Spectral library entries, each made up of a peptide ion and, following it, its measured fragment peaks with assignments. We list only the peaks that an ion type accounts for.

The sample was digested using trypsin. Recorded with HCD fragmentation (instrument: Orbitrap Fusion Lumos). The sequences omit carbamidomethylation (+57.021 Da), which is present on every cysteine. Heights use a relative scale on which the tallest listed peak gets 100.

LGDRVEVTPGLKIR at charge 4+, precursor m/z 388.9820
143.117 (28) = a2+
171.112 (28) = b2+
175.118 (25) = y1+
200.138 (23) = y3-NH3++
268.164 (8) = int. PGL
288.201 (12) = y2+
293.704 (6) = y5++
329.155 (11) = int. GDR
342.230 (27) = y6++
385.218 (7) = int. RVE
396.258 (7) = int. PGLK
399.266 (5) = y3-NH3+
416.296 (22) = y3+
428.224 (5) = int. GDRV
500.243 (5) = int. DRVE
529.379 (12) = y4+
569.375 (7) = y5-NH3+
586.400 (75) = y5+
666.426 (8) = y6-NH3+
683.452 (100) = y6+
784.496 (6) = y7+
Probability: 99%

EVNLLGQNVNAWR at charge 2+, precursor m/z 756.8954
201.122 (9) = a2+
211.107 (5) = b2-H2O+
229.117 (5) = b2+
325.149 (25) = b3-H2O+
343.160 (29) = b3+
361.197 (5) = y2+
428.249 (6) = a4+
438.233 (7) = b4-H2O+
456.243 (12) = b4+
546.276 (8) = y4+
645.343 (5) = y5+
759.387 (11) = y6+
887.445 (10) = y7+
927.440 (8) = y8-NH3+
944.465 (100) = y8+
1057.549 (50) = y9+
1170.633 (9) = y10+
1284.676 (9) = y11+
Probability: 99%

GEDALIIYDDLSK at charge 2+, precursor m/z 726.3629
147.112 (7) = y1+
159.075 (11) = a2+
187.070 (22) = b2+
234.144 (12) = y2+
300.154 (14) = int. DAL
302.096 (56) = b3+
316.113 (6) = int. EDA
345.139 (18) = a4+
347.227 (12) = y3+
355.122 (8) = b4-H2O+
373.133 (39) = b4+
394.122 (8) = int. YDD
458.222 (25) = a5+
462.252 (7) = y4+
468.208 (8) = b5-H2O+
486.217 (22) = b5+
507.207 (14) = int. IYDD
577.280 (13) = y5+
599.300 (7) = b6+
740.341 (65) = y6+
853.425 (100) = y7+
966.508 (86) = y8+
1079.590 (25) = y9+
Probability: 99%

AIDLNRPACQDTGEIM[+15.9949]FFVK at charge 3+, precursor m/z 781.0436
157.133 (100) = a2+
185.127 (30) = b2+
201.122 (11) = int. ID-CO
229.117 (14) = int. ID
246.180 (21) = y2+
300.154 (60) = b3+
393.248 (19) = y3+
442.178 (6) = int. M[+15.9949]FF
499.260 (15) = int. DLNR
540.316 (25) = y4+
572.211 (10) = int. PACQD
623.352 (13) = y5-CH4SO+
666.353 (6) = b6-NH3+
683.380 (34) = b6+
687.350 (21) = y5+
736.436 (10) = y6-CH4SO+
800.433 (18) = y6+
823.475 (9) = a8+
851.468 (15) = b8+
907.925 (8) = y15++
922.498 (24) = y8-CH4SO+
929.474 (9) = y7+
932.949 (14) = y16-CH4SO++
964.948 (26) = y16++
986.495 (37) = y8+
989.492 (19) = y17-CH4SO++
1011.497 (12) = b9+
1021.489 (22) = y17++
1023.545 (18) = y9-CH4SO+
1047.003 (75) = y18-CH4SO++
1069.997 (12) = y18-H2O++
1079.002 (82) = y18++
1087.542 (26) = y9+
1138.571 (13) = y10-CH4SO+
1139.566 (15) = b10+
1202.567 (19) = y10+
1254.582 (14) = b11+
Probability: 99%